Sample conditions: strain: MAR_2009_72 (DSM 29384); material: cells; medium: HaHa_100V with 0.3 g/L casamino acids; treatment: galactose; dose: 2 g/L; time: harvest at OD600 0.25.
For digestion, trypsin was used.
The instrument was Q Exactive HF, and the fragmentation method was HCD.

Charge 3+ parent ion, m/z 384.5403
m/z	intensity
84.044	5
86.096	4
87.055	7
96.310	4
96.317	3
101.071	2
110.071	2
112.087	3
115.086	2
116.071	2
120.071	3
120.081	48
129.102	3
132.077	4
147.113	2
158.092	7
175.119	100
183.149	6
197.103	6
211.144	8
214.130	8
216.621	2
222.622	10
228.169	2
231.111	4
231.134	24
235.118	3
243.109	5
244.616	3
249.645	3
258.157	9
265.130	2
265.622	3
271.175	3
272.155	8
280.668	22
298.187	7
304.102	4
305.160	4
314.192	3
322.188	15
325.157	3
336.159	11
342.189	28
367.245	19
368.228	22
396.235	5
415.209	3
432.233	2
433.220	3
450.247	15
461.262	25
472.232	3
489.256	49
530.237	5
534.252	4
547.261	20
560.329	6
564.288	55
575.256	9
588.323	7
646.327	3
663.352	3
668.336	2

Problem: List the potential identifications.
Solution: GRQFVNQFR - very strong

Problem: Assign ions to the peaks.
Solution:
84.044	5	Imm-Q-NH3
86.096	4	unknown
87.055	7	Imm-N
96.310	4	unknown
96.317	3	unknown
101.071	2	Imm-Q
110.071	2	unknown
112.087	3	Imm-R-NH3
115.086	2	unknown
116.071	2	unknown
120.071	3	unknown
120.081	48	Imm-F
129.102	3	unknown
132.077	4	unknown
147.113	2	unknown
158.092	7	y1-NH3
175.119	100	y1
183.149	6	unknown
197.103	6	b2-NH3
211.144	8	unknown
214.130	8	b2
216.621	2	unknown
222.622	10	unknown
228.169	2	unknown
231.111	4	unknown
231.134	24	unknown
235.118	3	unknown
243.109	5	int. NQ
244.616	3	unknown
249.645	3	unknown
258.157	9	unknown
265.130	2	unknown
265.622	3	unknown
271.175	3	unknown
272.155	8	unknown
280.668	22	unknown
298.187	7	unknown
304.102	4	unknown
305.160	4	y2-NH3
314.192	3	a3
322.188	15	y2
325.157	3	b3-NH3
336.159	11	unknown
342.189	28	b3
367.245	19	unknown
368.228	22	unknown
396.235	5	unknown
415.209	3	unknown
432.233	2	y3-H2O
433.220	3	y3-NH3
450.247	15	y3
461.262	25	a4
472.232	3	b4-NH3
489.256	49	b4
530.237	5	unknown
534.252	4	unknown
547.261	20	y4-NH3
560.329	6	a5
564.288	55	y4
575.256	9	unknown
588.323	7	b5
646.327	3	y5-NH3
663.352	3	y5
668.336	2	unknown

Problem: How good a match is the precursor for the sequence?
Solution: The error is -0.4 ppm, given a calculated m/z of 384.5405.

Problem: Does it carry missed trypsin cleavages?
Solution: Yes: after R2 (1 in all).